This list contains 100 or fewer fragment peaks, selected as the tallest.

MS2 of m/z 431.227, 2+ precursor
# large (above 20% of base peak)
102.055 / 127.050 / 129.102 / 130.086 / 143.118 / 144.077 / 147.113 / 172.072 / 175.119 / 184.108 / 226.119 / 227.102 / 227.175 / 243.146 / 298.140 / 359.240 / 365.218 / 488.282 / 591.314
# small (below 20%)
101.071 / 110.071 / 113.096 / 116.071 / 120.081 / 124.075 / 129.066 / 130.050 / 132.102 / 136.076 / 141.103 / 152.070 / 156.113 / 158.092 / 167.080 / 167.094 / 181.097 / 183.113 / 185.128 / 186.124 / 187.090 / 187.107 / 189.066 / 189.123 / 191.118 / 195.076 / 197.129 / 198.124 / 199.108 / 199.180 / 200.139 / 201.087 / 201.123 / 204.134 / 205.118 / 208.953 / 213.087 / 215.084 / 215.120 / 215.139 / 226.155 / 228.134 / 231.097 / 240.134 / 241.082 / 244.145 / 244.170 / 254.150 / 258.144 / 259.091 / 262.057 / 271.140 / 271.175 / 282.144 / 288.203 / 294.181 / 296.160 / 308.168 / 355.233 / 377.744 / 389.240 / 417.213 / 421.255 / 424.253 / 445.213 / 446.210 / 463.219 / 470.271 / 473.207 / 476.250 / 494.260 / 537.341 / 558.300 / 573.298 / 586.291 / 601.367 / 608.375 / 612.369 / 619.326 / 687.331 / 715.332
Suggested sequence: (+57.02)-NVPEAFK
Posterior probability: 0.90
Mods: carbamidomethylation on the N-terminus
Elemental formula: C39H60N10O12
Calculated mass: 860.4392 Da
Backbone bonds with an ion: 6 of 6
Source protein: WW domain-binding protein 2 (WBP2, Q969T9)
Measured neutral mass: 860.439 Da
Ion assignments: 147.113 = y1+ | 294.181 = y2+ | 365.218 = y3+ | 494.260 = y4+ | 591.314 = y5+ | 296.160 = y5++ | 172.072 = b1+ | 271.140 = b2+ | 129.102 = y1-H2O+ | 130.086 = y1-NH3+ | 476.250 = y4-H2O+ | 573.298 = y5-H2O+ | 144.077 = a1+ | 243.146 = a2+ | 298.140 = internal-PEA | 102.055 = E immonium | 120.081 = F immonium

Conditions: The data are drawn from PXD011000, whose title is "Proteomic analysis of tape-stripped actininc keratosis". The sample was taken from Homo sapiens. Sample conditions: material: skin stratum corneum (tape strip); clinical group: actinic keratosis lesion. The peptides come from proteins digested with trypsin. Setup: Q Exactive, HCD.